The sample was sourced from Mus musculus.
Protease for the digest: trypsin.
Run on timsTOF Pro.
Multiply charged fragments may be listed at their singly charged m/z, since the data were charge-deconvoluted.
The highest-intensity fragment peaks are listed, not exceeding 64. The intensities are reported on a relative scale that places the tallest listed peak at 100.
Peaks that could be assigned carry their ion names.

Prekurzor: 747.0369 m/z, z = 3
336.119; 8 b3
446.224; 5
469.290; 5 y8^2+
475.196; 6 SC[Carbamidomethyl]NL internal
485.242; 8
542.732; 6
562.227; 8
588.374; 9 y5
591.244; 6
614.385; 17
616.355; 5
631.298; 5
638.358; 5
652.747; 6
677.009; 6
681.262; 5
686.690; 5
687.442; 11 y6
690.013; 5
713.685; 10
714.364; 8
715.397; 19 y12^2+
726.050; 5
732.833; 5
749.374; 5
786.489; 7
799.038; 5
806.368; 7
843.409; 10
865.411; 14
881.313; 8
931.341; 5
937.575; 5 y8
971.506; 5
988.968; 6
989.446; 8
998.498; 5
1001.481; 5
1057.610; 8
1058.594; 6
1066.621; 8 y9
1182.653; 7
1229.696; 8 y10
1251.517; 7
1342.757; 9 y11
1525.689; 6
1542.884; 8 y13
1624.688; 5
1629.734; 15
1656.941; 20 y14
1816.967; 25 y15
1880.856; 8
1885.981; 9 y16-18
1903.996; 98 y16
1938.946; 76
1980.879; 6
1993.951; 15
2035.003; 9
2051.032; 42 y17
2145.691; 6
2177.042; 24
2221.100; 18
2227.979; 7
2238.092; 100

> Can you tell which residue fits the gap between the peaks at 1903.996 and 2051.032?
A gap of 147.036 fits methionine (M) with oxidation, residue mass 147.035.

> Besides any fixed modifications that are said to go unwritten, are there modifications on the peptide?
Yes, report oxidation on M3 and carbamidomethylation on C5.

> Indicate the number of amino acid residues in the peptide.
Residues: 19.

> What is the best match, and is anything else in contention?
TSM[Oxidation]SC[Carbamidomethyl]NLSLYEHLVNLLTK
Est. probability: 0.99

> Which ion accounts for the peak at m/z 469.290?
m/z 469.290, ion y8^2+, the last 8 residues (HLVNLLTK), charge 2+.